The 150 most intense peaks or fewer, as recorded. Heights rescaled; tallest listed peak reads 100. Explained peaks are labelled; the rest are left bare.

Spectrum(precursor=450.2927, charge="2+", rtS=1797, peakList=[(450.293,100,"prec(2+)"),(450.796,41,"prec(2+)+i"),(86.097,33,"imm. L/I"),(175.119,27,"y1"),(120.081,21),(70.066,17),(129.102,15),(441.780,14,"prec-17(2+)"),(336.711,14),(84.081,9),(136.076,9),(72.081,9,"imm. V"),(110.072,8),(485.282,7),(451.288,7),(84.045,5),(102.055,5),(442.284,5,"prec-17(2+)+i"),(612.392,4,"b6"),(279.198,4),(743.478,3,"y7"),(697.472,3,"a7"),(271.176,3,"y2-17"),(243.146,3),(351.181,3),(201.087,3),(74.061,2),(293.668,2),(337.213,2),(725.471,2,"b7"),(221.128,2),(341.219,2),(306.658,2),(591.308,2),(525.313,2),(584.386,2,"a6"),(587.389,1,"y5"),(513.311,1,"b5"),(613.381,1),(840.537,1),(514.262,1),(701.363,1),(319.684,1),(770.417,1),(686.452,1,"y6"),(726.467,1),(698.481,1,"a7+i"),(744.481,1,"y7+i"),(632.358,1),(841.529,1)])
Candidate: RGVISVIR - near certain, 99%
Chemical formula: C39H74N14O10 | Precursor error: -0.4 ppm | Intensity explained: 62% | Bonds covered: 6 of 7 | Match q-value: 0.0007 | Source protein: LINE-1 type transposase domain-containing protein 1 (L1td1, Q587J6) | Measured neutral mass: 898.571 Da

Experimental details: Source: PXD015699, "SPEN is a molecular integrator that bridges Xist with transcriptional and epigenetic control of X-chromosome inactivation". Species sampled: Mus musculus. Sample conditions: material: nuclear extract; extract: GFP-trap immunoprecipitate. Protease used: trypsin. How were the spectra acquired? On Q Exactive HF-X, using HCD.